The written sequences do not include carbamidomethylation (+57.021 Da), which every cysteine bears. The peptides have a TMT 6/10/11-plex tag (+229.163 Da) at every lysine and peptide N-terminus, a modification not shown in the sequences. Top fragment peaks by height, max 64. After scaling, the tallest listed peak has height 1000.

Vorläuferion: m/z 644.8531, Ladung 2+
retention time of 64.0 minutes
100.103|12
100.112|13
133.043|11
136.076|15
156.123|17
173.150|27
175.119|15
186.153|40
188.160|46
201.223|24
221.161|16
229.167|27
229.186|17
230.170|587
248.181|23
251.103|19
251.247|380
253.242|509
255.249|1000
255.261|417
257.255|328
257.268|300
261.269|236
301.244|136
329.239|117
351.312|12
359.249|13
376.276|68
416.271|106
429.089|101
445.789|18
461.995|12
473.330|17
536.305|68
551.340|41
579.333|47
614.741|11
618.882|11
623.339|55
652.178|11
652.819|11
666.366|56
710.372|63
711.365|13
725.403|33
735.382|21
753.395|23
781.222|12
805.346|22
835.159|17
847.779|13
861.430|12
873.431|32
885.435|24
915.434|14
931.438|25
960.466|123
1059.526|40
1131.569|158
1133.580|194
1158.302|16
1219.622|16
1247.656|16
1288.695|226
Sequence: VSYSSCK
Confidence in the match: confident, 99%
Calculated monoisotopic mass: 1287.6899 Da
Precursor mass error: +1.4 ppm
Explained intensity: 30%
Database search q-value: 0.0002
Observed mass: 1287.692 Da
Order not shown by the fragments: none
What each peak is:
m/z 230.17: intact tag
m/z 1288.70: prec
m/z 301.24: a1
m/z 960.47: y6
m/z 329.24: b1
m/z 416.27: b2
m/z 376.28: y1
m/z 536.31: y2
m/z 710.37: y4
m/z 666.37: b4
m/z 623.34: y3
m/z 579.33: b3
m/z 551.34: a3
m/z 725.40: a5
m/z 873.43: y5
m/z 753.40: b5
m/z 735.38: b5-H2O
m/z 136.08: immonium Y
m/z 359.25: y1-NH3
m/z 133.04: immonium C(cam)

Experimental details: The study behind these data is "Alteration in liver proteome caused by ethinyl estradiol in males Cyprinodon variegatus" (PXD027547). Organism of origin: Cyprinodon variegatus. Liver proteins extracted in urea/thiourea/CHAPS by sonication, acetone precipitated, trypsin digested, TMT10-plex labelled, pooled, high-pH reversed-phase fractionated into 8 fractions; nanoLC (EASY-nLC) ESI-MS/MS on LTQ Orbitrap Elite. Experimental condition: run type: fraction series; material: liver; sex: male; TMT mix: 5 ethinyl estradiol 100 ng/L pools and 5 solvent control (DMSO) pools; time: 7 days exposure. The sample was digested using trypsin. Mass spectrometer used: LTQ Orbitrap Elite.